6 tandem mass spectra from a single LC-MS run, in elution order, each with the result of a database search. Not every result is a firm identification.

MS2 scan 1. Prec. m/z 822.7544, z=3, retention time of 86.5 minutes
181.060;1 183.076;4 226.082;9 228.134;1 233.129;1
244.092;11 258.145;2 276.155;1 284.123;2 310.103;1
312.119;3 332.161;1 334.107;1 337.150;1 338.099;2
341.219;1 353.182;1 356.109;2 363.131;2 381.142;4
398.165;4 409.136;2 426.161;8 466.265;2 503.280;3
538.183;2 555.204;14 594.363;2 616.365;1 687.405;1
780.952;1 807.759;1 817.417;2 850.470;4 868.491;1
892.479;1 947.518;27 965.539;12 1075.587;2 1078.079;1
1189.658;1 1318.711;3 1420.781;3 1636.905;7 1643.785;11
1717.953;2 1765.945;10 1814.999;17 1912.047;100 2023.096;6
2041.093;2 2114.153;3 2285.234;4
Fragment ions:
y_2 +EK: 276.155
y_4 +NL: 503.280
y_5 +L: 616.365
y_6 +A: 687.405
y_7 +Y: 850.470
y_8 +P: 947.518
y_10 +NK: 1189.658
y_15: 1717.953
y_16 +P: 1814.999
y_17 +P: 1912.047
y_18 +E: 2041.093
y_19²⁺ +N: 1078.079
b_2 +[Gln->pyro-Glu]-QA: 183.076
b_3 +E: 312.119
b_4 +N: 426.161
b_5 +E: 555.204
y_2-H2O: 258.145
y_18-H2O: 2023.096
b_4-NH3: 409.136
b_5-NH3: 538.183
a_3: 284.123
a_4: 398.165
internal EN-H2O: 226.082
internal LN: 228.134
internal EN: 244.092
internal PYA: 332.161
internal LNL: 341.219
internal PPSA: 353.182
internal PPSAL: 466.265
internal PPSALK: 594.363
Ranked matches:
1. [Gln->pyro-Glu]-QAENEPPSALKENKPYALNLEK | 0.99
PTMs: cyclisation to pyroglutamate on the N-terminus
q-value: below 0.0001
Order not fixed by the main ion series: Q1-A2, S8-E12, N13-K14, N19-L20, E21-K22

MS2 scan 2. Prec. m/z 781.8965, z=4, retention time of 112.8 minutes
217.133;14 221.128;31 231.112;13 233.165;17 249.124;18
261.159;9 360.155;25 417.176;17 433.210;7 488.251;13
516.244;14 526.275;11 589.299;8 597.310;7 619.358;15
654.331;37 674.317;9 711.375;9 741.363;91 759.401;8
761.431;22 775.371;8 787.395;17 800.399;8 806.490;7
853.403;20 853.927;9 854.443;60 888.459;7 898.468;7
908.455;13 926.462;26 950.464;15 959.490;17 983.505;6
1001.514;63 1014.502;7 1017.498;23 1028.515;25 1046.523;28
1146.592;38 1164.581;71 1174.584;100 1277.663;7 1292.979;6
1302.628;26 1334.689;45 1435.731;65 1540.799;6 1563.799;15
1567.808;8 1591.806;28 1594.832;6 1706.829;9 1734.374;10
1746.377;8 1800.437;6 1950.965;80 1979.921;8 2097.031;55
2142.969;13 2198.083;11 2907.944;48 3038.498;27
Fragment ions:
y_4: 526.275
y_5 +A: 597.310
y_6 +G: 654.331
y_7 +S: 741.363
y_8 +L: 854.443
y_9 +F: 1001.514
y_10 +Y: 1164.581
y_11 +L: 1277.663
y_12 +G: 1334.689
y_13 +T: 1435.731
y_15 +GV: 1591.806
y_16 +D: 1706.829
y_16²⁺: 853.927
y_18 +PF: 1950.965
b_2 +FT: 249.124
b_5 +TIR: 619.358
b_8 +PNE: 959.490
b_9 +S: 1046.523
b_10 +Q: 1174.584
y_9-H2O: 983.505
y_14-NH3²⁺: 759.401
b_2-H2O: 231.112
b_9-H2O: 1028.515
a_2: 221.128
a_10: 1146.592
internal FL-CO: 233.165
internal FL: 261.159
internal PFD: 360.155
internal PFDG: 417.176
internal PFDGV: 516.244
Ranked matches:
1. FTTIRPNESQPFDGVTGLYFLSGAVHDR | 0.99
PTMs: none
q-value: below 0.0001
Protein: WD repeat-containing protein 43 (Wdr43, G3V920)
Order not fixed by the main ion series: F1-T2, T3-R5, P6-E8, P11-F12, G14-V15, V25-R28

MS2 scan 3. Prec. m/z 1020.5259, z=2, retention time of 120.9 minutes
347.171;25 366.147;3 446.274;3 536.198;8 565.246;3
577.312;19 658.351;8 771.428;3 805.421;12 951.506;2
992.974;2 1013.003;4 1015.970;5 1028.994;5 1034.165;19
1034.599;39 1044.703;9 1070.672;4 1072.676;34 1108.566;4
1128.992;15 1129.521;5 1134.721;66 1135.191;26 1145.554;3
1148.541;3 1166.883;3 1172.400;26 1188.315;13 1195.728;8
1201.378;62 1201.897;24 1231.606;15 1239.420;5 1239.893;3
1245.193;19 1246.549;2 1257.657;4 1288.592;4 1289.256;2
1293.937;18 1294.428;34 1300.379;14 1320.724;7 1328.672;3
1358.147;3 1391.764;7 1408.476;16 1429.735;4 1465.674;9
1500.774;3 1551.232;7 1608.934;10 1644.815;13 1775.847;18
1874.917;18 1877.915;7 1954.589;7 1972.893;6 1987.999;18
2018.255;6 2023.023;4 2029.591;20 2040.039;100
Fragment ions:
y_12: 1320.724
y_13 +A: 1391.764
b_4: 536.198
p: 2040.039
Ranked matches:
1. DYQEIAGQLGHLEAVLQR | 0.60
2. LHKVLEPYAPQWC[Carbamidomethyl]RSR | 0.10
Another sequence also explains some of the peaks.
Likely interfering peptide: AQFMSLWDGLDTDHSC[Carbamidomethyl]QVIVMGATNRPQDLDSAIMR [z=4] - b_3 347.171, b_5 565.246, y_5 577.312, y_7 805.421, y_15 1644.815, y_16 1775.847, y_17 1874.917, y_18 1987.999

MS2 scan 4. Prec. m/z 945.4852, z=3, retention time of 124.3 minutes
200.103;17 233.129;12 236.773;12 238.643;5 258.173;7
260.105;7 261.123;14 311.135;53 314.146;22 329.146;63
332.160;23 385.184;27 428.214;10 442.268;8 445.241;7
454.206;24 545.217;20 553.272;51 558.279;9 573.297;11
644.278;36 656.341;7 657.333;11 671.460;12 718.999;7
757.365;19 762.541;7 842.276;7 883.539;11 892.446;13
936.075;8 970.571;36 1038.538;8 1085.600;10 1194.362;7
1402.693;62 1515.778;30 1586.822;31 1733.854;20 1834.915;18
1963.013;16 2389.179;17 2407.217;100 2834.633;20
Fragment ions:
y_6: 671.460
y_8 +PD: 883.539
y_8²⁺: 442.268
y_9 +S: 970.571
y_10 +D: 1085.600
y_13 +GME: 1402.693
y_14 +I: 1515.778
y_15 +A: 1586.822
y_17 +TF: 1834.915
y_18 +Q: 1963.013
y_19²⁺ +L: 1038.538
y_22 +PYA: 2407.217
b_3 +EAQ: 329.146
b_4 +V: 428.214
y_22-H2O: 2389.179
b_3-H2O: 311.135
internal AQ: 200.103
internal PY-CO: 233.129
internal PY: 261.123
internal PYA: 332.160
Ranked matches:
1. EAQVPYALQTFAIGMEDSPDLLAARK | 0.90
PTMs: none
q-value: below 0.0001
Protein: Asparagine synthetase [glutamine-hydrolyzing] (Asns, P49088)
Order not fixed by the main ion series: E1-Q3, P5-A7, T10-F11, G14-E16, P19-D20, L21-K26

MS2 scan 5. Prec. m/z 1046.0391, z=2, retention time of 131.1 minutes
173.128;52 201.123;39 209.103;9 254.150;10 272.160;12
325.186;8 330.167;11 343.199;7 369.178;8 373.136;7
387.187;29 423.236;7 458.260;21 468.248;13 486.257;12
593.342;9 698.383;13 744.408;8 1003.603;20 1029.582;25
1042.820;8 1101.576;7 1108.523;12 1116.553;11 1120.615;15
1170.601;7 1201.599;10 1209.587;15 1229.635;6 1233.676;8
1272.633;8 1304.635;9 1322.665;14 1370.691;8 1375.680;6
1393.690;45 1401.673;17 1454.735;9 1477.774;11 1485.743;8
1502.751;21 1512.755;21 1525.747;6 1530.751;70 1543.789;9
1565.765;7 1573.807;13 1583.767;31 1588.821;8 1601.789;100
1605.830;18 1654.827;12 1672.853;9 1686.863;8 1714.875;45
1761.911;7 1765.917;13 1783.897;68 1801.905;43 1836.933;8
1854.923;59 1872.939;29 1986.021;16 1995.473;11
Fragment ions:
y_7: 698.383
y_11: 1120.615
y_12 +L: 1233.676
y_14 +DE: 1477.774
y_15 +Q: 1605.830
y_17 +GV: 1761.911
b_2 +SL: 201.123
b_3 +E: 330.167
b_4 +G: 387.187
b_5 +V: 486.257
b_10: 1108.523
b_11 +T: 1209.587
b_12 +L: 1322.665
b_13 +A: 1393.690
b_14 +H: 1530.751
b_15 +A: 1601.789
b_16 +L: 1714.875
b_17 +S: 1801.905
b_18 +A: 1872.939
b_19 +I: 1986.021
y_3-H2O: 272.160
y_15-NH3: 1588.821
y_16-H2O: 1686.863
b_4-H2O: 369.178
b_5-H2O: 468.248
b_12-H2O: 1304.635
b_13-H2O: 1375.680
b_14-H2O: 1512.755
b_15-H2O: 1583.767
b_17-H2O: 1783.897
b_18-H2O: 1854.923
a_2: 173.128
a_5: 458.260
a_14: 1502.751
internal AH: 209.103
internal ALSA: 343.199
internal QDE: 373.136
internal HTLA: 423.236
Ranked matches:
1. SLEGVQDELHTLAHALSAIS | 0.99
PTMs: none
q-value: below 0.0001
Protein: Tyrosine 3-monooxygenase (Th, P04177)
Order not fixed by the main ion series: S1-L2, D7-E8

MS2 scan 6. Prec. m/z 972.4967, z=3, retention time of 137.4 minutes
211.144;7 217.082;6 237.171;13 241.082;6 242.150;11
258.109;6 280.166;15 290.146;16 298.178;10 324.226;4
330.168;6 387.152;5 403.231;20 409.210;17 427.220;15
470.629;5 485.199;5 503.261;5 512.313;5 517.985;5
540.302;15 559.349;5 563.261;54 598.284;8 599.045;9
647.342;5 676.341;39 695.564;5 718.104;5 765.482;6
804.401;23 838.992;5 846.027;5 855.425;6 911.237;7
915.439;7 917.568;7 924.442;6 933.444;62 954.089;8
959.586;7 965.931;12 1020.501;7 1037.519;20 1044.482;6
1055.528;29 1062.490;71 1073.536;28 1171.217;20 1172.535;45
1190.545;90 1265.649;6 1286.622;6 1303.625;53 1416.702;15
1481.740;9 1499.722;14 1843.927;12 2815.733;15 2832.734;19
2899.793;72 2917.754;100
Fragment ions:
y_2 +DR: 290.146
y_3 +L: 403.231
y_4 +C[Carbamidomethyl]: 563.261
y_5 +L: 676.341
y_6 +Q: 804.401
y_7 +E: 933.444
y_8 +E: 1062.490
y_9 +Q: 1190.545
y_10 +L: 1303.625
y_11 +L: 1416.702
b_12: 1073.536
y_5-NH3²⁺: 330.168
y_7-H2O: 915.439
y_8-H2O: 1044.482
y_9-H2O: 1172.535
y_10-NH3: 1286.622
b_6-H2O: 485.199
b_7-H2O: 598.284
b_10-H2O: 855.425
b_12-H2O: 1055.528
b_16-H2O: 1481.740
internal LP: 211.144
internal SE: 217.082
internal LQ: 242.150
internal QE: 258.109
internal SLP-H2O: 280.166
internal SLP: 298.178
internal LPL: 324.226
internal QEE: 387.152
internal PLSE: 427.220
internal PLSEL: 540.302
Ranked matches:
1. GEGTGTLGSISLPLSELLQEEQLC[Carbamidomethyl]LDR | 0.90
PTMs: carbamidomethylation on C24
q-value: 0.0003
Protein: Extended synaptotagmin-1 (Esyt1, Q9Z1X1)
Order not fixed by the main ion series: G1-L12, P13-E16, D26-R27

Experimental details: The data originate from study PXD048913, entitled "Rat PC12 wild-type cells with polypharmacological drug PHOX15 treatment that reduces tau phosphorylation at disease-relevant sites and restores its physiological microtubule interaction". The biological material was derived from Rattus norvegicus. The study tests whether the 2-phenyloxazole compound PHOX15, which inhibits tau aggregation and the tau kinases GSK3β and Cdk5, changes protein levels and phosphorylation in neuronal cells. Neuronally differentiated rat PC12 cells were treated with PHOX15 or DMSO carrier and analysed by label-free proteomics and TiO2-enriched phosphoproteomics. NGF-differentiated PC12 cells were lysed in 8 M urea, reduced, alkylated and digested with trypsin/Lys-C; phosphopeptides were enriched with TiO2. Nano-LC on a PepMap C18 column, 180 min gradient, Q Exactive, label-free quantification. For digestion, trypsin was used. Spectrometer: Q Exactive.